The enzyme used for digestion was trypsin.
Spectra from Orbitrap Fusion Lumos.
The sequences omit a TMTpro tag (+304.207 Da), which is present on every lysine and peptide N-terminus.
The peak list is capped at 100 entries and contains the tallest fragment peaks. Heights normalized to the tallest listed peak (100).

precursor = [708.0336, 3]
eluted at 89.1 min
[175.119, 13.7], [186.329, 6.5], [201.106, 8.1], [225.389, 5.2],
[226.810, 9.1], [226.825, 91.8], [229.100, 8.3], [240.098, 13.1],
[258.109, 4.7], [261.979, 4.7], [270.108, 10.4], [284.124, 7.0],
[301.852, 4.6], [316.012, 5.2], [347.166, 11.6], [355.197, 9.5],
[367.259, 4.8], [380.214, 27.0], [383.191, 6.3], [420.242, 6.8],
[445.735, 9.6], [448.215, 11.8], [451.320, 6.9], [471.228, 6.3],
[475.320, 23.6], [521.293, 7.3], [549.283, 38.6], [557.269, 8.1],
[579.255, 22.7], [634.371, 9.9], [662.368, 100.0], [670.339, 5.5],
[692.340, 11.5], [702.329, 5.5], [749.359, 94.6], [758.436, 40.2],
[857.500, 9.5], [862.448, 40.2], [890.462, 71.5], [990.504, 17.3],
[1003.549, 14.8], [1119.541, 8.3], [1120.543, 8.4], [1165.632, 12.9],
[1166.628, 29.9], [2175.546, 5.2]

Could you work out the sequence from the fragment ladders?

Precursor m/z = 708.0336, charge = 3+, neutral mass = 2121.079 Da.

The y ladder begins at 19.018 (water plus a proton) and is read from the C-terminus:
y1 175.119: +156.101 = R
y3 347.166: +172.047 = a gap (could be D + G, in either order)
y4 448.215: +101.049 = T
y5 579.255: +131.040 = M
y6 692.340: +113.085 = L/I
y7 749.359: +57.019 = G
y8 862.448: +113.089 = L/I
y9 990.504: +128.056 = Q
y10 1119.541: +129.037 = E
MH+ exceeds the last y ion by 1002.55, corresponding to an open gap

b ladder as read from the N-terminus, with a proton (1.007) as the base:
b1 420.242: +419.235 = D with the terminal +304.21
b2 549.283: +129.041 = E
b3 662.368: +113.085 = L/I
b5 890.462: +228.094 = a gap (could be D + L/I, or E + V, or M + P, or N + N, in either order)
b6 1003.549: +113.087 = L/I

That gives DEL(228.094 Da)LEQLGLMT(172.047 Da)R; these steps do not settle the rest. Mass does not tell L from I, so L stands for either.

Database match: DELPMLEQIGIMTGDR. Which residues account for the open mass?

228.094 Da is PM, whose residues add up to 228.093.
172.047 Da is GD, whose residues add up to 172.048.
Peptide mass: 2121.077 Da (calculated).

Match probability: 99%
Identified fragments:
b3 662.368
y7 749.359
b5 890.462
y8 862.448
b2 549.283
y5 579.255
y9 990.504
b6 1003.549
y1 175.119
int. EQ-H2O 240.098
y4 448.215
y3 347.166
y6 692.340
a3 634.371
y10 13C 1120.543
y10 1119.541
int. PM 229.100
int. PM-CO 201.106
a2 521.293
b1 420.242
int. ELPM 471.228
int. EQ 258.109